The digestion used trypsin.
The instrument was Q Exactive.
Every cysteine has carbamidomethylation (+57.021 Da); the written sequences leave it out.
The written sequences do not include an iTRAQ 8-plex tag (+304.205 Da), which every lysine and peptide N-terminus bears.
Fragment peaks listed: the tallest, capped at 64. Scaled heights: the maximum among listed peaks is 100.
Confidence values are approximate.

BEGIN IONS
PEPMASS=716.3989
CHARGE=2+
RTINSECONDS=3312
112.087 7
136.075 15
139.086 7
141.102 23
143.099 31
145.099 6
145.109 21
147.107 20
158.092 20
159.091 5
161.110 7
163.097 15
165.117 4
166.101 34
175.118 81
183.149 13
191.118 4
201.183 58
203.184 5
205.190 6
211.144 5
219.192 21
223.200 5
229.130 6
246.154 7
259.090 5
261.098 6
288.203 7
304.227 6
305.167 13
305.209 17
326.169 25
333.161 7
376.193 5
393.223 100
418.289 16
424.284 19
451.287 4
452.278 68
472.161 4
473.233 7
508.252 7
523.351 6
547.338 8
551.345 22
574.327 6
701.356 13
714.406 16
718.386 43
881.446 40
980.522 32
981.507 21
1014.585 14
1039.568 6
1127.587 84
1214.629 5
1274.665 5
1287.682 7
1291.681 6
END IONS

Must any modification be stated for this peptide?
No, none to report.

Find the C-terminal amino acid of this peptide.
Arginine, written R.

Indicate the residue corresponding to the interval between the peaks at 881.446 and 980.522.
Observed 99.076, residue mass 99.068, matched to valine (V).

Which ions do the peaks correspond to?
393.223 [y_3]; 175.118 [y_1]; 452.278 [b_1]; 718.386 [y_6]; 881.446 [y_7]; 980.522 [y_8]; 326.169 [int PLD]; 551.345 [b_2]; 158.092 [y_1-NH3]; 424.284 [a_1]; 305.209 [cleaved tag]; 714.406 [b_3]; 136.075 [immonium Y]; 183.149 [int PL-CO]; 701.356 [y_6-NH3]; 246.154 [y_2]; 112.087 [immonium R-NH3]; 473.233 [int PLDF]; 508.252 [y_4]; 229.130 [y_2-NH3]; 1039.568 [b_6]; 523.351 [a_2]; 376.193 [y_3-NH3]; 211.144 [int PL]

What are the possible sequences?
- FVYPLDFAR | near certain

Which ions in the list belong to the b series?
b1, b2, b3 and b6.

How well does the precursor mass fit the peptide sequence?
By calculation the m/z is 716.4005, which means an error of -2.3 ppm.

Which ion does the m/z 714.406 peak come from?
m/z 714.406 is assigned as b_3, that is, the first 3 residues (FVY), charge 1+.

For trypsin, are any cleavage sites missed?
Zero.